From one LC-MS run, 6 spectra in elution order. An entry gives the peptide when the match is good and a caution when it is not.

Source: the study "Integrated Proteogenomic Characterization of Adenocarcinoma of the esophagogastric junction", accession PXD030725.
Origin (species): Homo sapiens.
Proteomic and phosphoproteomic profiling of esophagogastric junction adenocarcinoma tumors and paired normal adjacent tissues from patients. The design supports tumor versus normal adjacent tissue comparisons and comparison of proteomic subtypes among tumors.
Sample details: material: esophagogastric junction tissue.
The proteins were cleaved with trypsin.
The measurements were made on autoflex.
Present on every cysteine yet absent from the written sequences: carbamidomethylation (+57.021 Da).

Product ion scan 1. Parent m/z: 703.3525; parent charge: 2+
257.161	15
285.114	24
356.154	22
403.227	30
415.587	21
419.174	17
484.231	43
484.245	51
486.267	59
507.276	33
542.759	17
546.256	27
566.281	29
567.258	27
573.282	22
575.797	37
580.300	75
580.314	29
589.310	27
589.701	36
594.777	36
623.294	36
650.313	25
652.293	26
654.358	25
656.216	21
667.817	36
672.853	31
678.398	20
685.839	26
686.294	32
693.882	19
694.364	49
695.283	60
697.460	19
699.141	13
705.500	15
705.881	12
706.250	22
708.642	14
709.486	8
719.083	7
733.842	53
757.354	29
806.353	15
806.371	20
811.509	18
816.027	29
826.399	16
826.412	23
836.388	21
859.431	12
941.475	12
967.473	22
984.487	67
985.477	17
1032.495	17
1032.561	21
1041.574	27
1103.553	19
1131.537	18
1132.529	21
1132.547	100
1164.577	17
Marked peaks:
257.16 → y2-H2O+
484.23 → b10-NH3++
486.27 → b4+
566.28 → b11++
580.30 → y11-H2O++
580.31 → y5+
589.31 → y11++
654.36 → b6+
694.36 → prec-H2O++
806.37 → y8-NH3+
826.40 → b8+
984.49 → b10+
1103.55 → a11+
1131.54 → b11+
Proposed sequence: VETRPAGDGTFQK
Probability: 99%
Alternative assignments: n/a
Theoretical neutral mass: 1404.6997 Da | Precursor neutral mass: 1404.690 Da | Specificity: one end was not made by the enzyme

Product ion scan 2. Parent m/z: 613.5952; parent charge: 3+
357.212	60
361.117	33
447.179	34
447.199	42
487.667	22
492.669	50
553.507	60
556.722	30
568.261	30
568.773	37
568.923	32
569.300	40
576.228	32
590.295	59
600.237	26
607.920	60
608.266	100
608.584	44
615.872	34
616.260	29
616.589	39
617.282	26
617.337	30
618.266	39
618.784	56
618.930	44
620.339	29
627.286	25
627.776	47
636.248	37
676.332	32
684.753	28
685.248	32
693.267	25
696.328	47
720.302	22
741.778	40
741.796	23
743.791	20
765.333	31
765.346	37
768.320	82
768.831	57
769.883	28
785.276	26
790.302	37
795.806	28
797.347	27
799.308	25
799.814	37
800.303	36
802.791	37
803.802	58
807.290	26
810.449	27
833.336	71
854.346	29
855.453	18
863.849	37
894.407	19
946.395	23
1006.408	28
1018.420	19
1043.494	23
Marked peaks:
357.21 → b3+
492.67 → y7++
556.72 → y8++
569.30 → b5+
600.24 → y9++
607.92 → prec-NH3+++
684.75 → y11-NH3++
685.25 → y11-NH3++ isotope
693.27 → y11++
720.30 → y5+
741.80 → y12++
768.32 → b13++
790.30 → y13-H2O++
799.31 → y13++
799.81 → y13++ isotope
854.35 → y14-H2O++
855.45 → b8+
Proposed sequence: IKDPDASKPEDWDER with a calcium ion in place of two protons (+37.947 Da); the site is not settled
Probability: 90%
Alternative assignments: n/a
Precursor neutral mass: 1837.764 Da

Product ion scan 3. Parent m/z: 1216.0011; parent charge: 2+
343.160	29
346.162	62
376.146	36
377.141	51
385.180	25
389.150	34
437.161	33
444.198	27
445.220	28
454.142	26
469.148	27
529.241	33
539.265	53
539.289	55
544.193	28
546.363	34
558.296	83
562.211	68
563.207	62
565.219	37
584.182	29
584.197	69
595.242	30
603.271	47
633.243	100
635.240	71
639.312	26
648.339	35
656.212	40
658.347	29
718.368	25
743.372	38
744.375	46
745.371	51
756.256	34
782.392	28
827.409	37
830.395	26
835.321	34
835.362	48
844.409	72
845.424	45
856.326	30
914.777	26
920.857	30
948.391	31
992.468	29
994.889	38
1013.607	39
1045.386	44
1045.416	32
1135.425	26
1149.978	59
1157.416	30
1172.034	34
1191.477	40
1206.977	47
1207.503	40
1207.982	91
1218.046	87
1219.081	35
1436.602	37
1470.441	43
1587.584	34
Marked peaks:
343.16 → b3+
376.15 → y4+
539.29 → b5-H2O+
544.19 → y6-H2O+
562.21 → y6+
633.24 → y7+
743.37 → b6+
827.41 → b7-NH3+
844.41 → b7+
1206.98 → prec-H2O++
1207.50 → prec-NH3++
1587.58 → y16+
Proposed sequence: DNLTLWTSDTQGDEAEAGEGGEN, carrying a sodium ion in place of a proton (+21.982 Da) at an undetermined site
Probability: 40%
Alternative assignments: n/a
Precursor neutral mass: 2429.988 Da

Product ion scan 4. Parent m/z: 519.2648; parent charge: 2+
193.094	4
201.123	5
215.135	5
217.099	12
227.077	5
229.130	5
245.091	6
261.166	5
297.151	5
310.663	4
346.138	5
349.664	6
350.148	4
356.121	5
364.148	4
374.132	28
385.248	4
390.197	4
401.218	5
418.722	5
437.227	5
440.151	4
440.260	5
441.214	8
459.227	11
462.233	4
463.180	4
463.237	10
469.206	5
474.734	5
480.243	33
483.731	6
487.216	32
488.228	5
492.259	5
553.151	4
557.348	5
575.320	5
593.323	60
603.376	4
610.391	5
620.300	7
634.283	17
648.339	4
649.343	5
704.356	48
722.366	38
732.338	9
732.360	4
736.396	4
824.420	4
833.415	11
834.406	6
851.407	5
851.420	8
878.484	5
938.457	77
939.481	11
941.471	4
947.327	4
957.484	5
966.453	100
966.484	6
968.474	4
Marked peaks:
346.14 → int(SFE(-h2o))
462.23 → y4-H2O+
480.24 → y4+
575.32 → y5-H2O+
593.32 → y5+
704.36 → y6+
833.42 → y7-H2O+
834.41 → y7-NH3+
851.42 → y7+
938.46 → y8+
Proposed sequence: VSFE(-h2o)LFADK
Probability: 50%
Alternative assignments: VS(-h2o)FELFADK - 30%
The peaks do not settle the modification site.
Precursor neutral mass: 1036.515 Da

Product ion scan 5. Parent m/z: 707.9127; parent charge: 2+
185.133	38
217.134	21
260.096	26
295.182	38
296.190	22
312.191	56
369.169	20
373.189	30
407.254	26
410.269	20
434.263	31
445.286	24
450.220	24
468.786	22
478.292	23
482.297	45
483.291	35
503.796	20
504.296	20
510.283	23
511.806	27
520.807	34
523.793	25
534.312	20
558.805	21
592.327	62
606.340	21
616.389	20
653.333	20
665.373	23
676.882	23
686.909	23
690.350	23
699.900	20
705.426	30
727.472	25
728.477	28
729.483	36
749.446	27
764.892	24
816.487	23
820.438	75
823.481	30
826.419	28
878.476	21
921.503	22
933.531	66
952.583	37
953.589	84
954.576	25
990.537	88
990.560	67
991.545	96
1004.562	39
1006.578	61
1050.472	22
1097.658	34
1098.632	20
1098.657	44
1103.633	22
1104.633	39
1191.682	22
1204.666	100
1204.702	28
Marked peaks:
312.19 → b3+
434.26 → y4+
482.30 → b5+
592.33 → y6+
705.43 → y7+
820.44 → y8+
823.48 → b8+
933.53 → y9+
990.54 → y10+
991.55 → y10+ isotope
1103.63 → y11+
1204.67 → y12+
Proposed sequence: PITLGIDLGTTSVK
Probability: 99%
Alternative assignments: n/a
Theoretical neutral mass: 1413.8079 Da | Precursor neutral mass: 1413.811 Da

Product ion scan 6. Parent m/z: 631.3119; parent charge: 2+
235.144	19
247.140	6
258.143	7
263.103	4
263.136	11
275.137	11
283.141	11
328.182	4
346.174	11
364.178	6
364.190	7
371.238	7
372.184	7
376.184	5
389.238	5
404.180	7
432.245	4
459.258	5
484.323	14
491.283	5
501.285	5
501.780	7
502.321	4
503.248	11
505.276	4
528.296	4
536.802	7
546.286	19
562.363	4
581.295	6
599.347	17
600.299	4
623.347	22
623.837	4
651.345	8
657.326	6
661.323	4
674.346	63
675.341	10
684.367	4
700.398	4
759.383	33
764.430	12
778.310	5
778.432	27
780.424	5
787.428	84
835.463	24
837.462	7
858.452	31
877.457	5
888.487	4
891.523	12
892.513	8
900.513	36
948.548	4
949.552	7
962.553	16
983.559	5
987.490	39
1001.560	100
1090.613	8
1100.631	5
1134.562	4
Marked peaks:
247.14 → a2+
275.14 → b2+
371.24 → y3+
376.18 → a3+
404.18 → b3+
484.32 → y4+
503.25 → b4+
599.35 → y5+
759.38 → y6+
778.31 → b6+
858.45 → y7+
987.49 → y8+
1134.56 → y9+
Proposed sequence: (+26)-TFEVCDLPVR
Probability: 70%
Alternative assignments: n/a
Precursor neutral mass: 1260.609 Da